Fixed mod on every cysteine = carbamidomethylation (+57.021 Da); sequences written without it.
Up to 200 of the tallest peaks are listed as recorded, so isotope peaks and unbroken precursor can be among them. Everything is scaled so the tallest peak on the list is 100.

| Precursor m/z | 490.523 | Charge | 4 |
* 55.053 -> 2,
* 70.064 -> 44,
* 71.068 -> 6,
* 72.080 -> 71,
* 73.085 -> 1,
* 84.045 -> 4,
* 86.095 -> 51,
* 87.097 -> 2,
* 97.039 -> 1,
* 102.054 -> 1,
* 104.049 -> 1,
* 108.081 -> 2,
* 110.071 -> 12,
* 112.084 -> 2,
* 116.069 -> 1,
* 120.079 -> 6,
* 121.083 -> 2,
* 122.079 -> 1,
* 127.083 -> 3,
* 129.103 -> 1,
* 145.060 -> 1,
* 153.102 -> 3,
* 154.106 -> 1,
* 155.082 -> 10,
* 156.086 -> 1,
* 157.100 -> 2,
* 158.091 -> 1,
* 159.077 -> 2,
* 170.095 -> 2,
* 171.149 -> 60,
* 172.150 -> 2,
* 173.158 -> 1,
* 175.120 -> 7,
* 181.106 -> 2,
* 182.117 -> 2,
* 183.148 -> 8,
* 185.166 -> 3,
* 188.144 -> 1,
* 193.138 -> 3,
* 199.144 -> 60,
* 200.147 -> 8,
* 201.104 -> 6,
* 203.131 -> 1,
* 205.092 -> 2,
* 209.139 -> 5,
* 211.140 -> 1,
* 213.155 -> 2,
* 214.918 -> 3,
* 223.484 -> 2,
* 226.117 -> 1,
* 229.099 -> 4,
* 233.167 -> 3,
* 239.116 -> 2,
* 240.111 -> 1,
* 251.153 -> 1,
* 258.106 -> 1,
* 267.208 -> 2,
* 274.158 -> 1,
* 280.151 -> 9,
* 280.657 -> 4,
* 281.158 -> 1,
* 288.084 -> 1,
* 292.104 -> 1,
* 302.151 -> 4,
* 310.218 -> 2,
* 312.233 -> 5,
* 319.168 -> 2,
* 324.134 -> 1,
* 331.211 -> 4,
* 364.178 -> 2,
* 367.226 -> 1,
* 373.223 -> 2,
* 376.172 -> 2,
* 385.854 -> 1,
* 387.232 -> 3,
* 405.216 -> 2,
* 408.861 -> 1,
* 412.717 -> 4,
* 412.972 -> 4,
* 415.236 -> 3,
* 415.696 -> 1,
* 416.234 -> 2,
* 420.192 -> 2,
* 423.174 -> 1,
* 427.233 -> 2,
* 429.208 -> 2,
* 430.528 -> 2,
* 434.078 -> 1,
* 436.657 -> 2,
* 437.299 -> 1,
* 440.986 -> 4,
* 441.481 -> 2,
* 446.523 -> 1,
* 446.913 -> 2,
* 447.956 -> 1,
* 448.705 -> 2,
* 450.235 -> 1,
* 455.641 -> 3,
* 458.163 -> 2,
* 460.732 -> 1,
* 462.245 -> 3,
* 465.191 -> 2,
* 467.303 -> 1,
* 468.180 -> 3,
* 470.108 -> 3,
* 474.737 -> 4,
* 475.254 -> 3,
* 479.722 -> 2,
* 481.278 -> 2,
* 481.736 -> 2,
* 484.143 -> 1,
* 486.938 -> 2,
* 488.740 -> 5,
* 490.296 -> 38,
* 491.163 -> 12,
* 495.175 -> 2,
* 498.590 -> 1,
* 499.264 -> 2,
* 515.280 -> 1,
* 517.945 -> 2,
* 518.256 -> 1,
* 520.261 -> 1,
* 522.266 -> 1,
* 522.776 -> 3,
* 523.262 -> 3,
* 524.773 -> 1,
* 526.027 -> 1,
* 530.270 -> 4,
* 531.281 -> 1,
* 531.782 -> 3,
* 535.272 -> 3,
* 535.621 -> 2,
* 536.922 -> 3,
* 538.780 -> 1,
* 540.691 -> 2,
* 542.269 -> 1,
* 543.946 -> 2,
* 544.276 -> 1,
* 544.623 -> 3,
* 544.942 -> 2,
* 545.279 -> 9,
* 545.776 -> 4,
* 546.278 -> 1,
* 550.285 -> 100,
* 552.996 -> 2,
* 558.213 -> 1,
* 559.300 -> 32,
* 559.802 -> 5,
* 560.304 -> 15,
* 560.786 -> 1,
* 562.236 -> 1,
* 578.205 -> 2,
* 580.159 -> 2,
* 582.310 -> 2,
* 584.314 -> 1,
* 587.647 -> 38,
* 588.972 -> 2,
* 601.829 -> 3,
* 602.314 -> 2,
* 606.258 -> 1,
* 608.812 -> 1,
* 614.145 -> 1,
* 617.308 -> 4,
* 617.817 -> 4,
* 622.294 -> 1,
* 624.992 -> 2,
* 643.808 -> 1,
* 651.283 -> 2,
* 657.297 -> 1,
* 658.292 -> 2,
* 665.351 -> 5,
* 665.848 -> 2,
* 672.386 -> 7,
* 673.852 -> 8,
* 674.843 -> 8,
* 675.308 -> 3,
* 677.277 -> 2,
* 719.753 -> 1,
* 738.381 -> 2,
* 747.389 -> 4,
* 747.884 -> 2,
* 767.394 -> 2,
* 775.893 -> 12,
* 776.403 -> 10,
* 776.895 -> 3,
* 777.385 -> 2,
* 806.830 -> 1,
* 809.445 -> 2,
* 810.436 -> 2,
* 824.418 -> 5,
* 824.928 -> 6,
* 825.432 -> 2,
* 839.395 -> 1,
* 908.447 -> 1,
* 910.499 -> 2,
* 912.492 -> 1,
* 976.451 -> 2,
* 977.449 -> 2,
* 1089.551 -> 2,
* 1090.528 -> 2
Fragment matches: 175.120 -> y(1) +R, 331.211 -> y(3) +VG, 462.245 -> y(4) +M, 559.300 -> y(5) +P, 280.151 -> y(5)^2+, 672.386 -> y(6) +L, 809.445 -> y(7) +H, 910.499 -> y(8) +T, 617.308 -> y(11)^2+ +DAH, 673.852 -> y(12)^2+ +I, 747.389 -> y(13)^2+ +F, 498.590 -> y(13)^3+, 775.893 -> y(14)^2+ +G, 824.418 -> y(15)^2+ +P, 412.717 -> y(15)^4+, 587.647 -> y(16)^3+ +L, 440.986 -> y(16)^4+, 199.144 -> b(2) +VV, 312.233 -> b(3) +L, 158.091 -> y(1)-17, 542.269 -> y(5)-17, 515.280 -> y(9)-18^2+, 665.351 -> y(12)-17^2+, 738.381 -> y(13)-18^2+, 767.394 -> y(14)-17^2+, 171.149 -> a(2), 155.082 -> PG internal, 201.104 -> PM-28 internal, 229.099 -> PM internal, 239.116 -> HT internal, 251.153 -> HL internal, 302.151 -> PGF internal, 376.172 -> HTH internal, 415.236 -> LPGF internal, 70.064 -> imm(P), 72.080 -> imm(V), 86.095 -> imm(L/I), 110.071 -> imm(H), 120.079 -> imm(F), 71.068 -> imm(P) 13C, 156.086 -> PG internal 13C, 172.150 -> a(2) 13C, 200.147 -> b(2) 13C, 560.304 -> y(5) 13C, 665.848 -> y(12)-17^2+ 13C
Suggested sequence: VVLPGFIDAHTHLPMVGR
Certainty: near certain, 99%
Modifications: none
Molecular formula: C90H143N25O22S
Calculated mass: 1958.0560 Da
Bond coverage: 13 of 17
Protein match: Amidohydrolase (HFX_2608, I3R7S6)
Precursor neutral mass: 1958.063 Da
Order taken from the database: D8-H10, V16-G17

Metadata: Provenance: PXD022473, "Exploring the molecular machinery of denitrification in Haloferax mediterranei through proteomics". Organism: Haloferax mediterranei ATCC 33500. Sample details: strain: R-4 (ATCC 33500); material: membrane fraction (detergent micelles); genotype: wild type; treatment: anaerobic with 50 mM nitrate (denitrifying); time: 6 days anaerobic incubation; medium: 20% salt water with 0.5% yeast extract; extract: Triton X-100 solubilised membrane proteins; method: reversed-phase peptide LC, positive ESI QTOF, Auto MS/MS. The digest was prepared with trypsin. Fragmentation was done with CID.